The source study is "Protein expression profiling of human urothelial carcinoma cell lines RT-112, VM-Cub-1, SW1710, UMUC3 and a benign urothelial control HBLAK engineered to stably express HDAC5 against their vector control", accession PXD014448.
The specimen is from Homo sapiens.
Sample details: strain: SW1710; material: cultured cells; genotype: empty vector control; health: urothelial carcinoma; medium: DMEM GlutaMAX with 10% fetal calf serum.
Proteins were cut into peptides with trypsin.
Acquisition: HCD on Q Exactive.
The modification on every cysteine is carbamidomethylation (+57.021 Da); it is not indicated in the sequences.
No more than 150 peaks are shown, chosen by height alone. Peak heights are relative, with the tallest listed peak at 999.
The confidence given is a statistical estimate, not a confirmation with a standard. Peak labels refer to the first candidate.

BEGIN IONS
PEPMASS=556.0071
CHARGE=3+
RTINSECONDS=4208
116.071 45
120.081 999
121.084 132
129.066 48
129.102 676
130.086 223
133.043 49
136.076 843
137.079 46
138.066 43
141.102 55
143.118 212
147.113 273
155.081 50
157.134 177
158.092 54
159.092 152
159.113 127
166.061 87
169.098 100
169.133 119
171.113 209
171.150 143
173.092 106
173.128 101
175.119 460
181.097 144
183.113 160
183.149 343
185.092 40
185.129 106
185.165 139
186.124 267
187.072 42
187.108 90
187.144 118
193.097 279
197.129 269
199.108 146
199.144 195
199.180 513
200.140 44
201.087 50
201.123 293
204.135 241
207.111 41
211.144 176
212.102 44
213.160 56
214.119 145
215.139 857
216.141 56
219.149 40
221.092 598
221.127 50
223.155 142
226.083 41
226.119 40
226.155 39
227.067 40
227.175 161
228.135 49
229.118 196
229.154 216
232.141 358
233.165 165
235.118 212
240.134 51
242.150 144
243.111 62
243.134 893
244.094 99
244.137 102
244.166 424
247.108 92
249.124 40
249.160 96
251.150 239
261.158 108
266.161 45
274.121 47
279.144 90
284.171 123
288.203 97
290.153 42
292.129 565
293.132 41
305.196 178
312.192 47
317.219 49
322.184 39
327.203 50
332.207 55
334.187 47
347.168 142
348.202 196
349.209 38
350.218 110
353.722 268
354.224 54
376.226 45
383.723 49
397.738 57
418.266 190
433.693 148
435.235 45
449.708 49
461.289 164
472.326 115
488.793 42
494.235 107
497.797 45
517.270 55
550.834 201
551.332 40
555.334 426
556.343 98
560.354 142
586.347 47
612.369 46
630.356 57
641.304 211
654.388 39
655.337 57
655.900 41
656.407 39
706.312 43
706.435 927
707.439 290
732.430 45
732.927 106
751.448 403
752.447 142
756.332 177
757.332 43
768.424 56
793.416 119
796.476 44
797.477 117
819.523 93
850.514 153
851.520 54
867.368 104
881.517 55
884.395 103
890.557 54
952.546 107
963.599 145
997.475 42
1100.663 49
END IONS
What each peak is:
- 147.113: y1
- 204.135: y2
- 317.219: y3
- 159.113: y3^2
- 418.266: y4
- 654.388: y6
- 751.448: y7
- 376.226: y7^2
- 850.514: y8
- 963.599: y9
- 1100.663: y10
- 550.834: y10^2
- 655.900: y12^2
- 243.134: b2
- 129.102: y1-18
- 130.086: y1-17
- 186.124: y2-18
- 187.108: y2-17
- 201.123: y4-17^2
- 215.139: a2
- 334.187: int. VPH
- 348.202: int. PIH
- 350.218: int. HIV
- 435.235: int. PHVT
- 461.289: int. IPIH
- 560.354: int. PIHIV
- 216.141: a2 isotope
- 244.137: b2 isotope
- 349.209: int. PIH isotope
- 551.332: y10^2 isotope
- 656.407: y12^2 isotope
- 752.447: y7 isotope
- 851.520: y8 isotope
Assignment: IEIPIHIVPHVTIGK
Conf.: 0.99
Could also be: -
Mods: none
Formula: C79H132N20O19
Calculated mass: 1664.9978 Da
Error: +1.0 ppm
Backbone bonds with an ion: 11 of 14
Source protein: Lys-63-specific deubiquitinase BRCC36 (BRCC3, P46736)
Residues the ladder does not order: I1-E2, P4-I5, H10-V11